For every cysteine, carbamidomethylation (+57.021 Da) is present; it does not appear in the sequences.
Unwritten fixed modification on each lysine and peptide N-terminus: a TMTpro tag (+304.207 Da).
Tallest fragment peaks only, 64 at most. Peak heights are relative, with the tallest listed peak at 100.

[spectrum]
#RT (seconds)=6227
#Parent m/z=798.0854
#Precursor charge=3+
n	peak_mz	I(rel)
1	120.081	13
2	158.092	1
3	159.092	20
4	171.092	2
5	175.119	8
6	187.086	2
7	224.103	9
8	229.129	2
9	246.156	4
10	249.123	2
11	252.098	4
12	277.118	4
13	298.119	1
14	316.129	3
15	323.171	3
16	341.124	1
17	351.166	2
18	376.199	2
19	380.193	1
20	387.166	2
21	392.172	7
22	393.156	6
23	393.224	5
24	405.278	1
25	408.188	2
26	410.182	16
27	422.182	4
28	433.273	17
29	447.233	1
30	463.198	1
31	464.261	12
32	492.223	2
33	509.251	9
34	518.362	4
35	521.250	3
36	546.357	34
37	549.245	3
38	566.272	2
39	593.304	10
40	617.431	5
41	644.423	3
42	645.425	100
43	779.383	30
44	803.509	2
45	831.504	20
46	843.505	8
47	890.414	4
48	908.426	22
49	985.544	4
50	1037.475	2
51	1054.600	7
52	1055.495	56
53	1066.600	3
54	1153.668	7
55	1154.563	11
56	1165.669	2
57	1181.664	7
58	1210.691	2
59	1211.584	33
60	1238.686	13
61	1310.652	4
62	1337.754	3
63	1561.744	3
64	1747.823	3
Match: QIVWN[Ammonia-loss]GPVGVFEWEAFAR
How sure: 70%
Fragment matches: 175.12 -> y1+; 246.16 -> y2+; 393.22 -> y3+; 464.26 -> y4+; 593.30 -> y5+; 779.38 -> y6+; 908.43 -> y7+; 1055.50 -> y8+; 1154.56 -> y9+; 1211.58 -> y10+; 1310.65 -> y11+; 1561.74 -> y14+; 1747.82 -> y15+; 433.27 -> b1+; 546.36 -> b2+; 645.43 -> b3+; 831.50 -> b4+; 985.54 -> b6+; 1181.66 -> b8+; 1238.69 -> b9+; 1337.75 -> b10+; 158.09 -> y1-NH3+; 229.13 -> y2-NH3+; 376.20 -> y3-NH3+; 447.23 -> y4-NH3+; 890.41 -> y7-H2O+; 1037.48 -> y8-H2O+; 405.28 -> a1+; 518.36 -> a2+; 617.43 -> a3+; 803.51 -> a4+; 1153.67 -> a8+; 1210.69 -> a9+; 249.12 -> internal FE-CO; 252.10 -> internal N[Ammonia-loss]GP; 277.12 -> internal FE; 298.12 -> internal EW-H2O; 316.13 -> internal EW; 341.12 -> internal WN[Ammonia-loss]G; 351.17 -> internal N[Ammonia-loss]GPV; 387.17 -> internal WEA; 463.20 -> internal FEW; 120.08 -> imm(F); 159.09 -> imm(W)

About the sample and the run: Material from Rattus norvegicus was analysed. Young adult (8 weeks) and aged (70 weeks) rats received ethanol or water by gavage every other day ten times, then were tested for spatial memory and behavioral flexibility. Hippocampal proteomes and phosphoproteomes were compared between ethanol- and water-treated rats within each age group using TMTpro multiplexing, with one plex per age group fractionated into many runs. Conditions of this sample: material: hippocampus; time: young adult (8 weeks old at start); tmt mix: ethanol gavage and water gavage rats; fraction: 15. Digested with trypsin. Source instrument: Q Exactive HF.